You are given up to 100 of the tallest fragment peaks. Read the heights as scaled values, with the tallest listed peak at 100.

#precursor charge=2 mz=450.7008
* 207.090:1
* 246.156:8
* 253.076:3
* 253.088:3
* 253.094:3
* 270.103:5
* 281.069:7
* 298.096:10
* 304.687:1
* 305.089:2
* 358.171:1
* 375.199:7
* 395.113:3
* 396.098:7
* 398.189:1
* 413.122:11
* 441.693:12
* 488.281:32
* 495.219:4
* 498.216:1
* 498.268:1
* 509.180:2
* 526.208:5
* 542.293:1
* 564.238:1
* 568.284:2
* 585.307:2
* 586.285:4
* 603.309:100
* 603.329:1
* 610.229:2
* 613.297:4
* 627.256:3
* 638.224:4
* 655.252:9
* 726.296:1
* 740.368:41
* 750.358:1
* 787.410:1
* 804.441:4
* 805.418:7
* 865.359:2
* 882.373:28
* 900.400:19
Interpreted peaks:
603.309 y5
740.368 y6
488.281 y4
900.400 parent
441.693 parent-18^2
413.122 b3
298.096 b2
655.252 b5
246.156 y2
375.199 y3
526.208 b4
270.103 a2
586.285 y5-17
495.219 int HDLE
627.256 a5
395.113 b3-18
253.094 int HD
498.216 a4
358.171 y3-17
Suggested sequence: C[+57.0215]HDLEAR
P(correct): 99%
Theoretical neutral mass: 899.3920 Da; Matched intensity: 75%; Source protein: Myosin-9 (Myh9, Q8VDD5); Protein positions: 917-923; Neutral mass: 899.387 Da; Order not shown by the fragments: A6-R7

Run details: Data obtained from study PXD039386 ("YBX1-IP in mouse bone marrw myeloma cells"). Sample source (organism): Mus musculus. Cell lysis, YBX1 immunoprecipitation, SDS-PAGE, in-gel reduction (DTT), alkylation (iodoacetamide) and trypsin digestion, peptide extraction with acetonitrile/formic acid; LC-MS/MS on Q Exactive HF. Sample conditions: material: bone marrow myeloma cells; treatment: immunoprecipitation with anti-YBX1 antibody; extract: YBX1 immunoprecipitate, in-gel trypsin digest. The protein sample was treated with trypsin for digestion. Spectra were recorded on Q Exactive HF using CID fragmentation.